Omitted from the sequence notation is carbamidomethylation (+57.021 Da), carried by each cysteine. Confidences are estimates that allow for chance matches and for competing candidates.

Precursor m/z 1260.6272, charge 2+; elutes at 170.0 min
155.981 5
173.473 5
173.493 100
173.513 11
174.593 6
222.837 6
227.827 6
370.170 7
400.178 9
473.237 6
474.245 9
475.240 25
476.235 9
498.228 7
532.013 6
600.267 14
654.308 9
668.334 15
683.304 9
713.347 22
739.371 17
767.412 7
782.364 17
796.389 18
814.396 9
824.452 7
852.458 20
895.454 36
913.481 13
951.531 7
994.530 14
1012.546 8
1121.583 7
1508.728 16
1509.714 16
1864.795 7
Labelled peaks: [(1508.73, "y15+"), (400.18, "b5+"), (600.27, "b7+ +EA"), (713.35, "b8+ +L"), (814.40, "b9+ +T"), (913.48, "b10+ +V"), (1012.55, "b11+ +V"), (796.39, "b9-H2O+"), (895.45, "b10-H2O+"), (994.53, "b11-H2O+")]
Ranked matches:
  GGGEVEALTVVPSGQQGLAIFTSESS 0.60
  another sequence or form 0.40
Precursor neutral mass: 2519.240 Da

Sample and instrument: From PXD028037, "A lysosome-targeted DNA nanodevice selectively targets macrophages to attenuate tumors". The sample analysed here came from Mus musculus. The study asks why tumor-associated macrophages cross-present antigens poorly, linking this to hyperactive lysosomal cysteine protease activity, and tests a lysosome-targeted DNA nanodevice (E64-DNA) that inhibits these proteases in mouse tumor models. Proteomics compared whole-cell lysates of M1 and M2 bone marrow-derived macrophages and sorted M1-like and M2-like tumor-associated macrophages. Peptides were generated by digestion with trypsin. The mass spectrometer used was Orbitrap Fusion Lumos, with HCD as the fragmentation method.